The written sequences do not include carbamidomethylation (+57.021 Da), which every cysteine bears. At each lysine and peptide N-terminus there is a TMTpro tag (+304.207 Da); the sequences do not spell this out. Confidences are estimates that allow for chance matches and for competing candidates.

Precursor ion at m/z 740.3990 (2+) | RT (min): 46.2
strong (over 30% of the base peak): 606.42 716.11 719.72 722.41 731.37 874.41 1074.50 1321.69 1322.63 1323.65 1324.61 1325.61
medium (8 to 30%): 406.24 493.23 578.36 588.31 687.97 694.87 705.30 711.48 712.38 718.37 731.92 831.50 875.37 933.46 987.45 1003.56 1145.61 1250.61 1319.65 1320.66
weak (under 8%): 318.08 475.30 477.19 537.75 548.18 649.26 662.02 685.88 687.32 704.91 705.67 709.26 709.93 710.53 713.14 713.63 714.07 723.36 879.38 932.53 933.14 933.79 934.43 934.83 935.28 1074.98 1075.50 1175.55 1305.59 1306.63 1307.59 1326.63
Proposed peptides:
1. TSLPQTAAACR [0.99]
Monoisotopic mass: 1478.7836 Da
Precursor mass error: -0.1 ppm
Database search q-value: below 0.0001
Protein match: Dimethylglycine N-methyltransferase (KY5_7985c, A0A291QND0)
Position in protein: 256-266
Observed mass: 1478.783 Da
Order taken from the database: P4-Q5
Peak annotations: y8 at 874.41, b3 at 606.42, y10 at 1074.50, precursor-H2O²⁺ at 731.37, b2 at 493.23, b1 or y3 at 406.24, b3-H2O at 588.31, a3 at 578.36, y9 at 987.45, y8 iso1 at 875.37, b7 at 1003.56, b9 at 1145.61, b5 at 831.50, b10 at 1305.59, y6 at 649.26, b6 at 932.53, y10²⁺ at 537.75, y4 at 477.19, y5 at 548.18, b2-H2O at 475.30, y2-NH3 at 318.08, b10 iso1 at 1306.63

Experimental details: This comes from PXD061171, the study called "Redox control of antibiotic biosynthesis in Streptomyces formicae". The sample was obtained from Streptomyces formicae. The study examines how the formicamycin biosynthetic gene cluster in Streptomyces formicae is regulated by its pathway-specific regulators, including the redox-sensitive MarR-family repressor ForJ. Whole-cell proteomics compared wild type with a forJ deletion mutant grown on solid medium, using TMT16plex multiplexing with high-pH reversed-phase fractionation. The sample: material: whole-cell biomass; medium: SFM agar; time: 5 days growth. The protease used was trypsin. The instrument in this experiment was Orbitrap Eclipse; ions were fragmented by CID. Fragments were measured at unit resolution, so match them within 0.5 m/z.